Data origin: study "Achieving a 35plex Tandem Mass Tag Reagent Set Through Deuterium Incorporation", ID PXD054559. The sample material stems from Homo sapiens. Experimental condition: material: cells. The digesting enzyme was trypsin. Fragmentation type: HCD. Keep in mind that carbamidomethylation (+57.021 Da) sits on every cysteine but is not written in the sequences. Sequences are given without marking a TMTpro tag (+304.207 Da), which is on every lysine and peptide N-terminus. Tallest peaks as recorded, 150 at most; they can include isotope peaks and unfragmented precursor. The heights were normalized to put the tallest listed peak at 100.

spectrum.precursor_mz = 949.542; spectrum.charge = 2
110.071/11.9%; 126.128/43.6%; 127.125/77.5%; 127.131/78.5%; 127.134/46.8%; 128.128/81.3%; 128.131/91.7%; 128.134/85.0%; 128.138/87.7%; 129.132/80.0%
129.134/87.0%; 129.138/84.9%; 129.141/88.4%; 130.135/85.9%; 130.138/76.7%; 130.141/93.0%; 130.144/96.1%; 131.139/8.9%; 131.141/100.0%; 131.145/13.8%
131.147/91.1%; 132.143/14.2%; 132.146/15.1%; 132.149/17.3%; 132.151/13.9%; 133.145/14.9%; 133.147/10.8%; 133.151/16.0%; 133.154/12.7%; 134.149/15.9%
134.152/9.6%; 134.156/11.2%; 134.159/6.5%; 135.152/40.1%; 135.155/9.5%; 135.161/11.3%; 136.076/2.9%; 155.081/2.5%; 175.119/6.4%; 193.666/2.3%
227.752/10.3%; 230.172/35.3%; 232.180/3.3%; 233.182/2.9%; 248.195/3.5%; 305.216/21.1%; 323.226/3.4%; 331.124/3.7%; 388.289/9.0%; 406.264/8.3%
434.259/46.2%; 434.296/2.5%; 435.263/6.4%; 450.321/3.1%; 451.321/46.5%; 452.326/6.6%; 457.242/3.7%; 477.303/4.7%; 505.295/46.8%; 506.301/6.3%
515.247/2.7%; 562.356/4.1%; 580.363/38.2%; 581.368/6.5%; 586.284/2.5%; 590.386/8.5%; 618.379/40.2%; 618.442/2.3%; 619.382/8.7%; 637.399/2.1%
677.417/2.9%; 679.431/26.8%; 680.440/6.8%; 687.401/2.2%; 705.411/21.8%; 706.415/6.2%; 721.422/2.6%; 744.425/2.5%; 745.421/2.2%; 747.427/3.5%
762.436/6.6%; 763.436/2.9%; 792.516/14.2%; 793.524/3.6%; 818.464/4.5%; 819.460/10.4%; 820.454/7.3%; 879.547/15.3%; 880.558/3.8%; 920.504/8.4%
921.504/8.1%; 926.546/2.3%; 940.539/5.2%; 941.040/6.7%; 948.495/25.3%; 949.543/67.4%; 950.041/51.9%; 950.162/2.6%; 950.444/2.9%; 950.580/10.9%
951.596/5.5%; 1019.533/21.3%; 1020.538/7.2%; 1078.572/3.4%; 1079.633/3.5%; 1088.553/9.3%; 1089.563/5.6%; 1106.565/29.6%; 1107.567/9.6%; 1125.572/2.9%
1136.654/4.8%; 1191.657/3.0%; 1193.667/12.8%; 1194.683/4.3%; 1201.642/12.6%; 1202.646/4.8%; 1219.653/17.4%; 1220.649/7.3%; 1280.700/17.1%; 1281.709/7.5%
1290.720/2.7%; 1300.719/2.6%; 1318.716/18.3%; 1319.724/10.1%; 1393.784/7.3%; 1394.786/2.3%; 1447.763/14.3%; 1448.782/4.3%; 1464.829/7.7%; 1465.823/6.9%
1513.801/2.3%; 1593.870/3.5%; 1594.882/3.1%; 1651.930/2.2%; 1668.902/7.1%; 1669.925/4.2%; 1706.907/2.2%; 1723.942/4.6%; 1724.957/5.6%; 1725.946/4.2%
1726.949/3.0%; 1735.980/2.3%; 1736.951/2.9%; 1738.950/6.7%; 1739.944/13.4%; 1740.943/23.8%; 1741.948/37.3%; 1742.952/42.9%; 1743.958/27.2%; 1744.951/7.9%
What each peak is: y1 +K = 451.32, y2 +E = 580.36, y3 +V = 679.43, y4 +L = 792.52, y5 +S = 879.55, y7 +EA = 1079.63, y8 +G = 1136.65, y9 +G = 1193.67, y10 +S = 1280.70, y11 +L = 1393.78, y12 +A = 1464.83, b1 +E = 434.26, b2 +A = 505.30, b3 +L = 618.38, b4 +S = 705.41, b5 +G = 762.44, b6 +G = 819.46, b8 +EA = 1019.53, b9 +S = 1106.57, b10 +L = 1219.65, b11 +V = 1318.72, b12 +E = 1447.76, y1-17 = 434.30, y2-18 = 562.36, b4-18 = 687.40, b5-18 = 744.43, b9-18 = 1088.55, b10-18 = 1201.64, b11-18 = 1300.72, a1 = 406.26, a2 = 477.30, a3 = 590.39, a4 = 677.42, a9 = 1078.57, a10 = 1191.66, a11 = 1290.72, prec-18^2 = 940.54, prec-17^2 = 941.04, prec^2 = 949.54, int. SGGE = 331.12, tag ion = 305.22, reporter ion = 126.13, reporter ion = 127.13, reporter ion = 127.13, reporter ion = 127.13, reporter ion = 128.13, reporter ion = 128.13, reporter ion = 128.13, reporter ion = 128.14, reporter ion = 129.13, reporter ion = 129.13, reporter ion = 129.14, reporter ion = 129.14, reporter ion = 130.14, reporter ion = 130.14, reporter ion = 130.14, reporter ion = 130.14, reporter ion = 131.14, reporter ion = 131.14, reporter ion = 131.15, reporter ion = 131.15, reporter ion = 132.14, reporter ion = 132.15, reporter ion = 132.15, reporter ion = 132.15, reporter ion = 133.15, reporter ion = 133.15, reporter ion = 133.15, reporter ion = 133.15, reporter ion = 134.15, reporter ion = 134.15, reporter ion = 134.16, reporter ion = 134.16, reporter ion = 135.15, reporter ion = 135.16, reporter ion = 135.16, b1 iso1 = 435.26, y1 iso1 = 452.33, b2 iso1 = 506.30, y2 iso1 = 581.37, b3 iso1 = 619.38, y3 iso1 = 680.44, b4 iso1 = 706.42, b5 iso1 = 763.44, y4 iso1 = 793.52, y5 iso1 = 880.56, prec^2 iso1 = 950.04, b8 iso1 = 1020.54, b9-18 iso1 = 1089.56, b9 iso1 = 1107.57, b10-18 iso1 = 1202.65, b10 iso1 = 1220.65, y10 iso1 = 1281.71, b11 iso1 = 1319.72, y11 iso1 = 1394.79, y12 iso1 = 1465.82
ID: EALSGGEASLVEK
Estimated confidence: 0.99
PTMs: only the fixed ones
Formula: C70[13C]14H142N16[15N]4O28
Theoretical neutral mass: 1897.0654 Da
Matched intensity: 86%
Bonds covered: 11 of 12
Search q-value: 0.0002
Organism: Homo sapiens
Residues whose order the peaks leave open: E7-A8